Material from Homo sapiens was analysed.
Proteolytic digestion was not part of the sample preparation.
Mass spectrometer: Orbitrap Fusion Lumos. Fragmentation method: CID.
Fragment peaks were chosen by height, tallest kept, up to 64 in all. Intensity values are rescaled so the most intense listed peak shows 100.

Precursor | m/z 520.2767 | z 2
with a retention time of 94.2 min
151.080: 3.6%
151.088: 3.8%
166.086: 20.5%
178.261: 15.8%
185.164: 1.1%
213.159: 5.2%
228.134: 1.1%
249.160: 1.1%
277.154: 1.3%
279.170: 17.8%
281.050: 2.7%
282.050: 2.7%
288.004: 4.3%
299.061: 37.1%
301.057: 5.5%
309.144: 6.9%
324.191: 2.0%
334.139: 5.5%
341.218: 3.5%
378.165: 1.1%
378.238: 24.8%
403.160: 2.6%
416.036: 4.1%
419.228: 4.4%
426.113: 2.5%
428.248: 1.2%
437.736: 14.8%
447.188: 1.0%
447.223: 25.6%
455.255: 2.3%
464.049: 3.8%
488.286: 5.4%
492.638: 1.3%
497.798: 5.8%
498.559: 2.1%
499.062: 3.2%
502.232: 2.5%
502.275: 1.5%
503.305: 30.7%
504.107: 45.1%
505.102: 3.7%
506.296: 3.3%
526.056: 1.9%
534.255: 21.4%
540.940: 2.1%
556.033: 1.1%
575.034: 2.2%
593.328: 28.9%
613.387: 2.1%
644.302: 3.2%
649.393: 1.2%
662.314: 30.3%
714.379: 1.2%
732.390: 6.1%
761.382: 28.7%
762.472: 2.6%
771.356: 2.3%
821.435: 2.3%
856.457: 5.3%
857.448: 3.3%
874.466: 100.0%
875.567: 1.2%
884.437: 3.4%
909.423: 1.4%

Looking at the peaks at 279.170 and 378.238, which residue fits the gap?
Between the peaks lies a gap of 99.068, matching valine (V), for which the residue mass is 99.068.

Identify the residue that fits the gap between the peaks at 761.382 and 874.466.
Peak-to-peak difference 113.084; matches leucine or isoleucine (L/I), residue mass 113.084.

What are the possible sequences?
{"AFDLSQVLF": "99%"}

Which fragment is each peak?
- 166.086: y1
- 185.164: int(VL-CO)
- 213.159: int(VL)
- 228.134: int(QV)
- 279.170: y2
- 334.139: b3
- 341.218: int(QVL)
- 378.238: y3
- 419.228: a4
- 428.248: int(LSQV)
- 447.223: b4
- 488.286: y4-H2O
- 506.296: y4
- 534.255: b5
- 593.328: y5
- 644.302: b6-H2O
- 662.314: b6
- 761.382: b7
- 821.435: y7
- 856.457: b8-H2O
- 874.466: b8

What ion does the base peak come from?
The ion observed at m/z 874.466 is b8. It represents the first 8 residues (AFDLSQVL), charge 1+.

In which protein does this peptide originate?
Lon protease homolog 2, peroxisomal (LONP2, Q86WA8), residues 479 to 487.

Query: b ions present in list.
b3, b4, b5, b6, b7 and b8.

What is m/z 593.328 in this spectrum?
m/z 593.328 represents y5, namely the last 5 residues (SQVLF), charge 1+.